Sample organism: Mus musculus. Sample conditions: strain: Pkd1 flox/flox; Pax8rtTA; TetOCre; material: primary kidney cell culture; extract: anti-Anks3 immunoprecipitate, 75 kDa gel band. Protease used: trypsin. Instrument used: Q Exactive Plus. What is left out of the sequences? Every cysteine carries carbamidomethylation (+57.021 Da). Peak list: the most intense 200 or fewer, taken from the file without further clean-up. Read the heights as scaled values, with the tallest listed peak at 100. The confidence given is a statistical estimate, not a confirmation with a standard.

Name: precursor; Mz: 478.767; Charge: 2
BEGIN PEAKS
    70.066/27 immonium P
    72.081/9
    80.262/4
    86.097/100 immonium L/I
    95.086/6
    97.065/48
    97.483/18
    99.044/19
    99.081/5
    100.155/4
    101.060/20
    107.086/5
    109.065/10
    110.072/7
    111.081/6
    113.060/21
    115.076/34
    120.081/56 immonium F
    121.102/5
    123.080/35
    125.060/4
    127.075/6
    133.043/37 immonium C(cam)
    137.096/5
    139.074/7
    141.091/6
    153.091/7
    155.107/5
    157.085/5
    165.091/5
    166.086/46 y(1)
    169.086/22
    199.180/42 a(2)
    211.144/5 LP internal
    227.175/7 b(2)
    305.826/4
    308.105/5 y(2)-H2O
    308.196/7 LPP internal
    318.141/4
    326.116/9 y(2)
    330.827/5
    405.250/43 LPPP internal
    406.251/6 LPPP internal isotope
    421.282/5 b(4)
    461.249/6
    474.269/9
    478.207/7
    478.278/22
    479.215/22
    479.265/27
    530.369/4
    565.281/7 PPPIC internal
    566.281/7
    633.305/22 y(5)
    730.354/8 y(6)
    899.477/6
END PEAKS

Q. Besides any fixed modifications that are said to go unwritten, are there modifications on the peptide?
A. No modifications to list.

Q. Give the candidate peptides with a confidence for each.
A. LLPPPICF
Estimated confidence: probable, 95%

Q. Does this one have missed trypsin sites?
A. None present.

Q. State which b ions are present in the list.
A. b2 and b4.